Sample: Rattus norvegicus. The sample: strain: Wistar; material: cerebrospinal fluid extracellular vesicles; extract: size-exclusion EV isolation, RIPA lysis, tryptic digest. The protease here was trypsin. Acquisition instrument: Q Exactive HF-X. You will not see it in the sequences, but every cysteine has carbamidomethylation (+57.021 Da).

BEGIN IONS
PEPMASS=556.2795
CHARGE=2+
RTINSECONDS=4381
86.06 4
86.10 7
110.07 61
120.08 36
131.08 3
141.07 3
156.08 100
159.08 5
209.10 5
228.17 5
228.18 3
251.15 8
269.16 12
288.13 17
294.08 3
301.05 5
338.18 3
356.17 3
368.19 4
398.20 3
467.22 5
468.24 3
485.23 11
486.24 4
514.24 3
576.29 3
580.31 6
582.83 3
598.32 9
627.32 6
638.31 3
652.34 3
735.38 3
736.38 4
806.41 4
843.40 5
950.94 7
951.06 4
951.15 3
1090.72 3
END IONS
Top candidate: GTFAHLSELH
How sure: confident, 99%
Could also be: none close
Modifications: none | Calculated monoisotopic mass: 1110.5458 Da | Precursor error: -1.2 ppm | Explained intensity: 86% | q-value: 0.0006 | Specificity: one end was not made by the enzyme
Peak annotations: y1 (156.08) | y2 (269.16) | y3 (398.20) | y4 (485.23) | y5 (598.32) | y6 (735.38) | y6^2+ (368.19) | y7 (806.41) | b2 (159.08) | b5 (514.24) | b6 (627.32) | b8 (843.40) | y2-H2O (251.15) | y4-H2O (467.22) | y5-H2O (580.31) | y8-H2O^2+ (468.24) | b2-H2O (141.07) | b3-H2O (288.13) | a2 (131.08) | a5 (486.24) | internal AH (209.10) | internal HLS (338.18) | internal FAH (356.17) | immonium L/I (86.10) | immonium H (110.07) | immonium F (120.08)